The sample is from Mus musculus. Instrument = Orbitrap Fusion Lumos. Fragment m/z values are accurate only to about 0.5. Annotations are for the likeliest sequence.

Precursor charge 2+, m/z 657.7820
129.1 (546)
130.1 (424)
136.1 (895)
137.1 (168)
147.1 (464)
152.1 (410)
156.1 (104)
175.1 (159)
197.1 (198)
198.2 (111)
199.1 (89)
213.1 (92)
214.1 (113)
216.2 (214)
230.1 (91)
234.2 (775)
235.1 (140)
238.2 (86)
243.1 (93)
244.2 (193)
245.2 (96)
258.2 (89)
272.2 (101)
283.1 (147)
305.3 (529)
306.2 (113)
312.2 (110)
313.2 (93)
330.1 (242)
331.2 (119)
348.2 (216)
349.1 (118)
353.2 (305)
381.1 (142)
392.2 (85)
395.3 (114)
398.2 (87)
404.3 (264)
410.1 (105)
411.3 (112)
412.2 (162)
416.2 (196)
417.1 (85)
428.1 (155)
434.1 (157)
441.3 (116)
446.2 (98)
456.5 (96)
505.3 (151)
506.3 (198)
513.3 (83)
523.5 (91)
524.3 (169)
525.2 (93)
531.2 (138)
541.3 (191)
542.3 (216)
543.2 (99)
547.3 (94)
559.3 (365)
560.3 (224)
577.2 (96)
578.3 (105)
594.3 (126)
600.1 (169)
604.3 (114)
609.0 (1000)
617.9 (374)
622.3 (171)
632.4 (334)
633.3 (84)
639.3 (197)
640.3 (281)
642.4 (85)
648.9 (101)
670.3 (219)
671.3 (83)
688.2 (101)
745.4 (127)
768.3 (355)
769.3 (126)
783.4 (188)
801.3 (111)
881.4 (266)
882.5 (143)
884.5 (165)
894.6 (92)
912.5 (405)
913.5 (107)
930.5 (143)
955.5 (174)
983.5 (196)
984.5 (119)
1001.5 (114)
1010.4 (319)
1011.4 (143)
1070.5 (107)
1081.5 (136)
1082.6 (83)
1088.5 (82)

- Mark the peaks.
  y1-H2O 129.1, y1 147.1, b2-NH3 197.1, b2 214.1, y2-H2O 216.2, y2 234.2, b3-H3PO4 283.1, y3 305.3, a3 353.2, b3 381.1, b4-H3PO4 412.2, y4-H2O 416.2, y4 434.1, b5-H3PO4 or b9++ 541.3, y5 547.3, precursor-H3PO4++ 609.0, b5 639.3, precursor-H2O++ 648.9, b6-H3PO4 670.3, b6-H3PO4 iso1 671.3, b6 768.3, b6 iso1 769.3, b7-H3PO4 783.4, b7 881.4, b7 iso1 882.5, b8-H3PO4 912.5, b8-H3PO4 iso1 913.5, b9-H3PO4 983.5, b9-H3PO4 iso1 984.5, b8 1010.4, b8 iso1 1011.4, b10-H3PO4 1070.5, b9 1081.5, b9 iso1 1082.6

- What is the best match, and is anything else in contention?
    GRS[+79.9663]EEELEASK | 99%

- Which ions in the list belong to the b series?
  b2, b3, b5, b6, b7, b8 and b9.

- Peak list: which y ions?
  y1, y2, y3, y4 and y5.